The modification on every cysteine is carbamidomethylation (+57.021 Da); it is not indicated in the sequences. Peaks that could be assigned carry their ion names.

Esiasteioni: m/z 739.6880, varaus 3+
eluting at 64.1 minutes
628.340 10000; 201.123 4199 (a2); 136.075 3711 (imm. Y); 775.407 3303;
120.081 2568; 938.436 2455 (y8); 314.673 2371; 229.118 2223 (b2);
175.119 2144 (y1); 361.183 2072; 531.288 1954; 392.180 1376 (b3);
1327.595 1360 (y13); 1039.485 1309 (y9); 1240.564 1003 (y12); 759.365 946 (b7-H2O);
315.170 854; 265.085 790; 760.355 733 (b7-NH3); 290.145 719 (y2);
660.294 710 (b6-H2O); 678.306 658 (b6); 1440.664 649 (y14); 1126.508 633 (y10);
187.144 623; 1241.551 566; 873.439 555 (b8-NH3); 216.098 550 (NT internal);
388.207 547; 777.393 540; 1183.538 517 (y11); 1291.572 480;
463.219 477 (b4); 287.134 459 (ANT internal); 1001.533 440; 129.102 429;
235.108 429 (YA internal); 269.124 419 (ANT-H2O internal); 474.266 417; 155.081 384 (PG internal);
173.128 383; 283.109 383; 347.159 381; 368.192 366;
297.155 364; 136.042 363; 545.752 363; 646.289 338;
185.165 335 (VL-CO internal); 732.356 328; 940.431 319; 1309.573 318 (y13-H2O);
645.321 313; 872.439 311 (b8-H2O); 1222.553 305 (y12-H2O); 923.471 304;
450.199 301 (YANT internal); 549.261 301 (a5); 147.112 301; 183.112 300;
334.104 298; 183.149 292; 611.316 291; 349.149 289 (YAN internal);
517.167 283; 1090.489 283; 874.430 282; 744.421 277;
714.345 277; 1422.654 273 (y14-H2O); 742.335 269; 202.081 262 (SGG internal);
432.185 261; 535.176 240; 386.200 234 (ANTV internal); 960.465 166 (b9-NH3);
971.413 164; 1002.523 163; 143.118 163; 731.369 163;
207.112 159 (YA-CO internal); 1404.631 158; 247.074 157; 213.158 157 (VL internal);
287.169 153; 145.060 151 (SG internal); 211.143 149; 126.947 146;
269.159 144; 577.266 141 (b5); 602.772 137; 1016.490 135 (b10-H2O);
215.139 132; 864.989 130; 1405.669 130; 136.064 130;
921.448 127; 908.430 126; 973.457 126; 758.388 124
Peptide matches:
* DLYANTVLSGGSTMYPGISDR (almost certain)
Molecular formula: C95H149N25O34S | Intensity explained: 46% | Measured neutral mass: 2216.042 Da | Residues the ladder does not order: D1-L2, M14-S19

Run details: Proteolytic enzyme: trypsin. These are HCD spectra.